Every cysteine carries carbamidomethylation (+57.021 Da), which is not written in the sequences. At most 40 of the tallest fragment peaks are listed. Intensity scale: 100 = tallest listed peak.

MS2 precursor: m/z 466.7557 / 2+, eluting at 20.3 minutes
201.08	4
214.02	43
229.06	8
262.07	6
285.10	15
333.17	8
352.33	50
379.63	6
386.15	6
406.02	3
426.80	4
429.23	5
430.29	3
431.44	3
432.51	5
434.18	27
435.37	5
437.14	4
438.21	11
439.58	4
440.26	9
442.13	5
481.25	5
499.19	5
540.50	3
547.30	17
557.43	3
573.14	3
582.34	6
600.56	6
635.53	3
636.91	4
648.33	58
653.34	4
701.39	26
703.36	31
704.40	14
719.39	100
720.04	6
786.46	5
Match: GK[Formyl]ATLTADK
Probability correct: 90%
Explained intensity: 65%
Fragment annotation: 262.07 y2+ +DK, 333.17 y3+ +A, 434.18 y4+ +T, 547.30 y5+ +L, 648.33 y6+ +T, 719.39 y7+ +A, 438.21 y8++ +K[Formyl], 214.02 b2+ +GK[Formyl], 285.10 b3+ +A, 386.15 b4+ +T, 499.19 b5+ +L, 786.46 b8+ +TAD, 701.39 y7-H2O+, 481.25 b5-H2O+, 582.34 b6-H2O+, 653.34 b7-H2O+, 435.37 y4+ 13C

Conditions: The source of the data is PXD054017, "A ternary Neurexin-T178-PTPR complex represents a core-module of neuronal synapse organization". The study's record names Mus musculus and Rattus norvegicus. Experimental condition: material: brain membrane fraction; genotype: HA-CBLN1 knock-in; treatment: affinity purification with anti-HA-CBLN1; method: Orbitrap Elite, CID top10. Proteins were proteolysed with trypsin. Fragments were measured at unit resolution, so match them within 0.5 m/z.